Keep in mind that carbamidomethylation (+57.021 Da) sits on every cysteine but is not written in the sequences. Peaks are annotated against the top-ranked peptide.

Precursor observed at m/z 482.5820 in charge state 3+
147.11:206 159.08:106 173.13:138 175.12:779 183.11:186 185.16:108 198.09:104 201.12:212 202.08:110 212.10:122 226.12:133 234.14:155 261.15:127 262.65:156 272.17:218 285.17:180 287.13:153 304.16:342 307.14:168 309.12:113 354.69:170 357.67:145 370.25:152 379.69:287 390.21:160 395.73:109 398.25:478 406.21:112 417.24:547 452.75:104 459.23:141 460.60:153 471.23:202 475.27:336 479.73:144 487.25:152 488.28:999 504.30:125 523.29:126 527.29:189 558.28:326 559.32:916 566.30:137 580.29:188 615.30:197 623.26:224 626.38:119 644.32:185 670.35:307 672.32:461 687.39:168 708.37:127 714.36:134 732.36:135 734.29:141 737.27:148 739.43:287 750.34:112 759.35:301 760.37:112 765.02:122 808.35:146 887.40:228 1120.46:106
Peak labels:
- y1, 175.12
- y2, 304.16
- y3, 417.24
- y4, 488.28
- y5, 559.32
- y6, 687.39
- b2, 285.17
- b3, 398.25
- b4, 558.28
- b5, 615.30
- b6, 672.32
- b7, 759.35
- b8, 887.40
- b9++, 479.73
- y2-NH3, 287.13
- y6-NH3, 670.35
- a3, 370.25
- a6, 644.32
- internal-GGS, 202.08
Best match: RQLCGGSQAAIER
Conf.: firm, 99%
Mods: only the fixed ones | Formula: C57H100N22O20S | Mass error: +2.5 ppm | Explained intensity: 50% | Protein match: Ran-binding protein 9 (RANBP9, Q96S59) | Protein positions: 607-619 | Neutral mass: 1444.724 Da | Order not fixed by the main ion series: R1-Q2

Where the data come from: Taxon: Homo sapiens. The study asks how the ciliary protein FBF1 moves from the ciliary base to the nucleus during senescence in stressed renal epithelial cells. BirA-based proximity labelling with FBF1 as bait (compared with BirA alone) was done in unirradiated cells and 10 days after ionizing radiation. APEX2 proximity labelling with CENEXIN1 (ODF2) as bait (compared with APEX2 alone) identified further interactors. The peptides come from proteins digested with trypsin. MS instrument: Q Exactive.